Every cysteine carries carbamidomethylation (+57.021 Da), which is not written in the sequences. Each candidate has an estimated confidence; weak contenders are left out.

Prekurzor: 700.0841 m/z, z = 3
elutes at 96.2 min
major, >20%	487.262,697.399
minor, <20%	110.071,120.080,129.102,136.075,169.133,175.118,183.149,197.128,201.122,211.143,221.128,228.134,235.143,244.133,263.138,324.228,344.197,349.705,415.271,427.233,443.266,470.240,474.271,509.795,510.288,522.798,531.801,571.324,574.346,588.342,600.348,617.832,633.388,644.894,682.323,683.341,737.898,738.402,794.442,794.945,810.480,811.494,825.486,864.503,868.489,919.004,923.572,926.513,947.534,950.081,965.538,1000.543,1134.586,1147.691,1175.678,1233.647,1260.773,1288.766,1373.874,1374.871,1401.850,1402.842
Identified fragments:
| m/z | ion |
|---|---|
| 175.118 | y(1) |
| 487.262 | y(5) |
| 244.133 | y(5)++ |
| 600.348 | y(6) |
| 697.399 | y(7) |
| 810.480 | y(8) |
| 923.572 | y(9) |
| 864.503 | b(8) |
| 965.538 | b(9) |
| 531.801 | b(10)++ |
| 1175.678 | b(11) |
| 588.342 | b(11)++ |
| 1288.766 | b(12) |
| 644.894 | b(12)++ |
| 1401.850 | b(13) |
| 470.240 | y(5)-NH3 |
| 947.534 | b(9)-H2O |
| 474.271 | b(9)-H2O++ |
| 522.798 | b(10)-H2O++ |
| 228.134 | a(3) |
| 1147.691 | a(11) |
| 1260.773 | a(12) |
| 183.149 | int(PL-CO) |
| 211.143 | int(PL) |
| 324.228 | int(PLL) |
| 1402.842 | b(13) 13C |
Sequence: TGPEIRPLTPLLLPLPGSAR (prob. 90%)
Mods: none
Precursor mass error: -0.3 ppm
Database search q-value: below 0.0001
Protein match: HECT-domain (Ubiquitin-transferase) domain-containing protein (TGME49_280660, S8GMU2)
Protein positions: 15391-15410
Order not fixed by the main ion series: T1-L8, P16-A19

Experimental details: Sample origin: Toxoplasma gondii ME49. Digestion enzyme: trypsin. Spectra from Orbitrap Eclipse.